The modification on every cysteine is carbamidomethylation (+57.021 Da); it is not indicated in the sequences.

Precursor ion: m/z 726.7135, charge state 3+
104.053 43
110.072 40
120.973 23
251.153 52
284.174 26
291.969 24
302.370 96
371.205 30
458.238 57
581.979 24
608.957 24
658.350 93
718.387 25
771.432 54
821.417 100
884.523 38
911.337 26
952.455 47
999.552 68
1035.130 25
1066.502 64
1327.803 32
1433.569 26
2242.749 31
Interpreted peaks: 284.174 y2 | 371.205 y3 | 458.238 y4 | 658.350 y6 | 771.432 y7 | 884.523 y8 | 999.552 y9 | 251.153 b2 | 821.417 b7 | 952.455 b8 | 1066.502 b9 | 104.053 imm(M) | 110.072 imm(H)
Call: IHIDVNEMNIDLLSISSHK - very high
Mods: none
Bond coverage: 11 of 18
From protein: Cysteine desulfurase, mitochondrial (NFS1, P25374)
Location: 281-299
Protein's organism: Saccharomyces cerevisiae
Neutral mass: 2177.119 Da
Order not shown by the fragments: I1-H2, I3-E7, S14-I15, H18-K19

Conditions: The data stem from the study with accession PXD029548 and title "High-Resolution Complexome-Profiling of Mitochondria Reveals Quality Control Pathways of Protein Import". Sampled organism(s): Saccharomyces cerevisiae. Digestion enzyme: trypsin. The instrument used was Orbitrap Exploris 480.